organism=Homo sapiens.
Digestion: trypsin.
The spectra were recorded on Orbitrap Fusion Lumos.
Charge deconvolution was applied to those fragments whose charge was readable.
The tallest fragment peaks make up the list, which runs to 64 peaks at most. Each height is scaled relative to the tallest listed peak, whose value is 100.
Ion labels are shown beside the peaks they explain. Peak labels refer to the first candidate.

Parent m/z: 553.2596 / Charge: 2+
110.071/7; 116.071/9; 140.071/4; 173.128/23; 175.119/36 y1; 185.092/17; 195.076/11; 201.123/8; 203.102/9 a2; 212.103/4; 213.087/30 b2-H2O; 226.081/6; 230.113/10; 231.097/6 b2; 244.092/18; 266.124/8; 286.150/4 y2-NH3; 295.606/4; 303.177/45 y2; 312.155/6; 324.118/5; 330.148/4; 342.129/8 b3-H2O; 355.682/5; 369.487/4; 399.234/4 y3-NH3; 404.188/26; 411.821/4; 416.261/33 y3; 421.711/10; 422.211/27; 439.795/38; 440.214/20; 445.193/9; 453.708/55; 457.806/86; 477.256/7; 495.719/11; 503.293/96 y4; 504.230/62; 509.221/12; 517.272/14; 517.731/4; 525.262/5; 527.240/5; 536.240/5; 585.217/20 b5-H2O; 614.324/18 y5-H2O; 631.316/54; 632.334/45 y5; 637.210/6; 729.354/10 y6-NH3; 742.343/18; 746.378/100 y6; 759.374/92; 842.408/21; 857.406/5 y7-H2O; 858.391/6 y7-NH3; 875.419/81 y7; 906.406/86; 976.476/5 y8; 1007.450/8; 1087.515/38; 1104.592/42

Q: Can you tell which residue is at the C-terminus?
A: Arginine, i.e. R.

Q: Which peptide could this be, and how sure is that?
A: {"ETENESLQR": 0.99}

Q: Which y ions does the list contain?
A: y1, y2, y3, y4, y5, y6, y7 and y8.

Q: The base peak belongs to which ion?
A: The ion y6 gives the peak at m/z 746.378; it corresponds to the last 6 residues (NESLQR), charge 1+.